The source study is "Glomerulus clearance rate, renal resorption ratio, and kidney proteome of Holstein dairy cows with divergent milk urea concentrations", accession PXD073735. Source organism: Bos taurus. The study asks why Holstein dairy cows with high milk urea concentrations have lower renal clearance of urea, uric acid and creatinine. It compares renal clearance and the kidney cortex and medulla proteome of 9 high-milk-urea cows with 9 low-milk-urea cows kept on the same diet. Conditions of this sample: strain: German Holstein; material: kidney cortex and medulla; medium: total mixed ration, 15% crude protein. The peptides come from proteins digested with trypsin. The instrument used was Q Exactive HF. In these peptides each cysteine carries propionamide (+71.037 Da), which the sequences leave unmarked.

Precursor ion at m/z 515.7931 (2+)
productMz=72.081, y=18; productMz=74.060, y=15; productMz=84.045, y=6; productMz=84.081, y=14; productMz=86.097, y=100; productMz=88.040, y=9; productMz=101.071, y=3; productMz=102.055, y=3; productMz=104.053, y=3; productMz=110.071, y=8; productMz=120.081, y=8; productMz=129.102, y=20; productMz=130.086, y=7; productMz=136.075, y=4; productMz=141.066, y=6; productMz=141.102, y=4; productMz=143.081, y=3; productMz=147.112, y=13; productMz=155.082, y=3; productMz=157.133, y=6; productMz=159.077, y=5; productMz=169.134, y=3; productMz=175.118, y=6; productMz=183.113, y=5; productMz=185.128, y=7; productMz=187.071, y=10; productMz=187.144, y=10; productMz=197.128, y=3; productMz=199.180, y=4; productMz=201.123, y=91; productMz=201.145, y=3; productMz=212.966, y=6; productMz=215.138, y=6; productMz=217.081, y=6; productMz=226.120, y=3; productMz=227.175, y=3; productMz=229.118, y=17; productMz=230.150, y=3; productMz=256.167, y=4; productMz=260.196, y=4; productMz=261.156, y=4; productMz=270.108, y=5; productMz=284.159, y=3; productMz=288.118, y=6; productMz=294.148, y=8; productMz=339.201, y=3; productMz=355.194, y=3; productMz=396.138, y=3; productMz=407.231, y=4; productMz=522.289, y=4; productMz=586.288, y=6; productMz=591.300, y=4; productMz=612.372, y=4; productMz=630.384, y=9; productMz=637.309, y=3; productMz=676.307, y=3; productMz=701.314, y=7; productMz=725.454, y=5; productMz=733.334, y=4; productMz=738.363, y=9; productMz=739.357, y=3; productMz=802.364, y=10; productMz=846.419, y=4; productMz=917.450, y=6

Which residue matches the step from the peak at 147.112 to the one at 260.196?
They sit 113.084 apart, and that matches leucine or isoleucine (L/I) (residue mass 113.084).

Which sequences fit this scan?
SEAIIEQLK
Confidence in the match: 95%
Also possible: none close

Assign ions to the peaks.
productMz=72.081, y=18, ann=n/a; productMz=74.060, y=15, ann=n/a; productMz=84.045, y=6, ann=immonium E-H2O; productMz=84.081, y=14, ann=immonium K-NH3; productMz=86.097, y=100, ann=immonium L/I; productMz=88.040, y=9, ann=n/a; productMz=101.071, y=3, ann=immonium Q; productMz=102.055, y=3, ann=immonium E; productMz=104.053, y=3, ann=n/a; productMz=110.071, y=8, ann=n/a; productMz=120.081, y=8, ann=n/a; productMz=129.102, y=20, ann=y1-H2O; productMz=130.086, y=7, ann=y1-NH3; productMz=136.075, y=4, ann=n/a; productMz=141.066, y=6, ann=n/a; productMz=141.102, y=4, ann=n/a; productMz=143.081, y=3, ann=n/a; productMz=147.112, y=13, ann=y1; productMz=155.082, y=3, ann=n/a; productMz=157.133, y=6, ann=n/a; productMz=159.077, y=5, ann=n/a; productMz=169.134, y=3, ann=n/a; productMz=175.118, y=6, ann=n/a; productMz=183.113, y=5, ann=n/a; productMz=185.128, y=7, ann=n/a; productMz=187.071, y=10, ann=n/a; productMz=187.144, y=10, ann=n/a; productMz=197.128, y=3, ann=n/a; productMz=199.180, y=4, ann=n/a; productMz=201.123, y=91, ann=n/a; productMz=201.145, y=3, ann=n/a; productMz=212.966, y=6, ann=n/a; productMz=215.138, y=6, ann=n/a; productMz=217.081, y=6, ann=b2; productMz=226.120, y=3, ann=n/a; productMz=227.175, y=3, ann=n/a; productMz=229.118, y=17, ann=n/a; productMz=230.150, y=3, ann=n/a; productMz=256.167, y=4, ann=n/a; productMz=260.196, y=4, ann=y2; productMz=261.156, y=4, ann=n/a; productMz=270.108, y=5, ann=b3-H2O; productMz=284.159, y=3, ann=n/a; productMz=288.118, y=6, ann=b3; productMz=294.148, y=8, ann=n/a; productMz=339.201, y=3, ann=n/a; productMz=355.194, y=3, ann=n/a; productMz=396.138, y=3, ann=n/a; productMz=407.231, y=4, ann=n/a; productMz=522.289, y=4, ann=n/a; productMz=586.288, y=6, ann=n/a; productMz=591.300, y=4, ann=n/a; productMz=612.372, y=4, ann=y5-H2O; productMz=630.384, y=9, ann=y5; productMz=637.309, y=3, ann=n/a; productMz=676.307, y=3, ann=n/a; productMz=701.314, y=7, ann=n/a; productMz=725.454, y=5, ann=y6-H2O; productMz=733.334, y=4, ann=n/a; productMz=738.363, y=9, ann=n/a; productMz=739.357, y=3, ann=n/a; productMz=802.364, y=10, ann=n/a; productMz=846.419, y=4, ann=n/a; productMz=917.450, y=6, ann=n/a

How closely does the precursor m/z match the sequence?
The calculated m/z equals 515.7926; accordingly, the error equals +1.0 ppm.

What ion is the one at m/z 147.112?
The ion y1 gives the peak at m/z 147.112; it corresponds to the last residue (K), charge 1+.